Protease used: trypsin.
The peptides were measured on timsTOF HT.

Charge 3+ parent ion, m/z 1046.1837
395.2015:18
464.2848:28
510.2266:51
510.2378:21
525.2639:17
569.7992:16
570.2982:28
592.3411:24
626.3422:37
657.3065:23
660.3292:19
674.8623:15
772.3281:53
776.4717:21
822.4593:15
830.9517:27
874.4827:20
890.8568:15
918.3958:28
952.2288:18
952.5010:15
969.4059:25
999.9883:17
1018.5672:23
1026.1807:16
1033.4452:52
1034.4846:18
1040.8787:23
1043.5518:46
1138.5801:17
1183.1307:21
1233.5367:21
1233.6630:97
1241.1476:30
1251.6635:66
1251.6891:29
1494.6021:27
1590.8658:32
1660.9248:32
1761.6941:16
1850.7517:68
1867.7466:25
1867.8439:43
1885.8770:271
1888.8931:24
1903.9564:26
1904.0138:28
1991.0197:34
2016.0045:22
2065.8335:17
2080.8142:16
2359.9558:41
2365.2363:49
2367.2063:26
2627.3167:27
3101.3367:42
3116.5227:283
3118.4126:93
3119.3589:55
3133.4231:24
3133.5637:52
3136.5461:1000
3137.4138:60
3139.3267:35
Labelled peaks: 3136.55 [precursor], 1885.88 [y16], 1233.66 [b10-H2O], 1251.66 [b10], 772.33 [y6], 1033.45 [y8], 510.23 [y4], 2365.24 [b20], 1043.55 [b18-H2O(2+)], 1867.84 [y16-H2O], 626.34 [b10(2+)], 1991.02 [b17], 1660.92 [b14], 1904.01 [b16], 830.95 [b14(2+)], 2627.32 [b22], 657.31 [y5], 1233.54 [y10], 1183.13 [b20(2+)], 874.48 [b7], 395.20 [y3], 1138.58 [b9], 999.99 [y17(2+)], 525.26 [internal PLQAD], 569.80 [b9(2+)], 822.46 [b14-NH3(2+)], 952.50 [b16(2+)], 674.86 [b11(2+)]
Putative peptide: KQYINLNYTIPLQADQSLNFDFN(deam)GYR [probable]
Chemical formula: C143H210N36O44; Calculated mass: 3135.5302 Da; Error: -0.3 ppm; Explained intensity: 61%; Cleavages seen: 12 of 25; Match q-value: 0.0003; Precursor neutral mass: 3135.529 Da; Residues the ladder does not order: K1-N7, Y8-T9, L12-A14, D15-Q16, N19-F20, G24-R26